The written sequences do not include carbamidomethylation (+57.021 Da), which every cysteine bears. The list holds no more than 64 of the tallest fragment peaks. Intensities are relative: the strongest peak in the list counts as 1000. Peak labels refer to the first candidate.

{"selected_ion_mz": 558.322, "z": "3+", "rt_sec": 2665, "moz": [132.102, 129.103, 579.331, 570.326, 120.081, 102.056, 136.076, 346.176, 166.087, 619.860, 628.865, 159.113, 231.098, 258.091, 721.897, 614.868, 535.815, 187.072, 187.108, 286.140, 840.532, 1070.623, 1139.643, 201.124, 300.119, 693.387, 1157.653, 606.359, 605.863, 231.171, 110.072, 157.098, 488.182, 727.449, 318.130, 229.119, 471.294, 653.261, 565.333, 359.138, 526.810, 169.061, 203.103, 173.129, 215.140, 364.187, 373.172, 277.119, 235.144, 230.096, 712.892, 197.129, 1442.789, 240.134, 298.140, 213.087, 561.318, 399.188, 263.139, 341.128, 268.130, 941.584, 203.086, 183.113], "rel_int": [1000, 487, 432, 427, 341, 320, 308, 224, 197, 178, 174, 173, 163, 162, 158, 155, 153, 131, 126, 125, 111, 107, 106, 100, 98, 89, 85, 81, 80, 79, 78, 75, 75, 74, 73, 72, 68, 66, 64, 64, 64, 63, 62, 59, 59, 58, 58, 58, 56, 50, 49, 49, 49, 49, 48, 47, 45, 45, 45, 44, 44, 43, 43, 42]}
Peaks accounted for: y1 = 132.102, y2 = 231.171, b6 = 727.449, b7 = 840.532, b8 = 941.584, b8++ = 471.294, b9 = 1070.623, b9++ = 535.815, b10 = 1157.653, b10++ = 579.331, b11++ = 628.865, b12++ = 693.387, b13 = 1442.789, b13++ = 721.897, b9-H2O++ = 526.810, b10-H2O = 1139.643, b10-H2O++ = 570.326, b11-H2O++ = 619.860, b13-H2O++ = 712.892, int. GV-CO = 129.103, int. GV = 157.098, int. SV-CO = 159.113, int. EG-H2O = 169.061, int. LS-CO = 173.129, int. LS-H2O = 183.113, int. EG = 187.072, int. SV = 187.108, int. LT-H2O = 197.129, int. LS = 201.124, int. TE-CO = 203.103, int. TE-H2O = 213.087, int. LT = 215.140, int. VE = 229.119, int. TE = 231.098, int. VEG-H2O = 268.130, int. VEG = 286.140, int. TES-H2O = 300.119, int. TES = 318.130, int. SVEG = 373.172, immonium E = 102.056
Top candidate: KLSREILTESVEGVL
Confidence: confident, 99%
Monoisotopic mass: 1671.9407 Da
Intensity explained: 71%
Bond coverage: 9 of 14
Neutral mass: 1671.944 Da

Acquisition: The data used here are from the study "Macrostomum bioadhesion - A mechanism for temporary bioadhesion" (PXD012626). Origin (species): Macrostomum lignano. Recorded for this sample: strain: DV1; material: tail tissue; extract: deglycosylated. Digested with Lys-N. Instrument used: Q Exactive. Fragmentation used: HCD.